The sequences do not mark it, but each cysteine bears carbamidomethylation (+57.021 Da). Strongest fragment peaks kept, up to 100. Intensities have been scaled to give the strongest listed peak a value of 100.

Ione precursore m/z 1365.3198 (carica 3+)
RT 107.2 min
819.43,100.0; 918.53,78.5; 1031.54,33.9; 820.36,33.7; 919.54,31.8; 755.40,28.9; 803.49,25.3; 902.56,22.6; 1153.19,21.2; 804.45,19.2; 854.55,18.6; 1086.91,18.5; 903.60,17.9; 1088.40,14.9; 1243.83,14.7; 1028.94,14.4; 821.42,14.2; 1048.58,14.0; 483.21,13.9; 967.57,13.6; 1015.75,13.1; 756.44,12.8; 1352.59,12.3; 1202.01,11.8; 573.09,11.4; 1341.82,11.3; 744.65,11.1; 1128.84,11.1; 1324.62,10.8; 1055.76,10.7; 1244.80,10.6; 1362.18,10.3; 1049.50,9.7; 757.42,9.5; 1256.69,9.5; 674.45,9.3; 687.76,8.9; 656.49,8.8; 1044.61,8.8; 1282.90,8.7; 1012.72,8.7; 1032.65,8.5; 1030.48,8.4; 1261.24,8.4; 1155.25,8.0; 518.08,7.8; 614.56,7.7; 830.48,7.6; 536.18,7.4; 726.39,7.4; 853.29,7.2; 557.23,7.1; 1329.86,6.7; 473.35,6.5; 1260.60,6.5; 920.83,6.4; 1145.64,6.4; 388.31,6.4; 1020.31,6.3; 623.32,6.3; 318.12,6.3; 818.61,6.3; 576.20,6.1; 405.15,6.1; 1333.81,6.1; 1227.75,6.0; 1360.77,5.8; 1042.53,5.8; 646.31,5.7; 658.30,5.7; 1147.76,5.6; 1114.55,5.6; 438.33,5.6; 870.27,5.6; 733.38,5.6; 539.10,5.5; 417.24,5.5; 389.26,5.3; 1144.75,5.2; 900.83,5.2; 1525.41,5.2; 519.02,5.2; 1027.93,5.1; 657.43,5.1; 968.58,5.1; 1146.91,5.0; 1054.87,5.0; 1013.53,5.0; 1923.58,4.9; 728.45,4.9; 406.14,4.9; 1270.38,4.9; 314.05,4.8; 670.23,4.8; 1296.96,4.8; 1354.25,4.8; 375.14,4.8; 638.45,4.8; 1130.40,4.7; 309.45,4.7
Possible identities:
- TTDVTGVCTLPEGTEMVMPGDNVTMDVVLIVPVAM[+15.9949]EEK | 0.75
- TTDVTGVCTLPEGTEMVMPGDNVTM[+15.9949]DVVLIVPVAMEEK | 0.15
The peaks do not settle the modification site.
Fragment assignments (top candidate):
y(3): 405.15
y(5): 623.32
y(7): 819.43
y(8): 918.53
y(9): 1031.54
y(10)^2: 573.09
y(11): 1243.83
y(20)^2: 1086.91
y(22)^2: 1202.01
b(3): 318.12
b(4): 417.24
b(7): 674.45
b(10): 1048.58
b(11): 1145.64
y(3)-17: 388.31
b(6)-18: 557.23
b(12)-18: 1256.69
y(7)+i: 820.36
y(8)+i: 919.54
y(9)+i: 1032.65
b(10)+i: 1049.50
y(11)+i: 1244.80

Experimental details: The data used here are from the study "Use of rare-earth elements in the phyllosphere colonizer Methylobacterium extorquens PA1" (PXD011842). Organism of origin: Methylorubrum extorquens PA1. Experimental condition: strain: PA1; material: bacterial cells; setting: in planta (Arabidopsis thaliana phyllosphere). Proteolysis was carried out with trypsin. Fragmentation was carried out by HCD, with Orbitrap Fusion as the instrument. Low-resolution MS/MS; allow 0.5 m/z on fragment masses.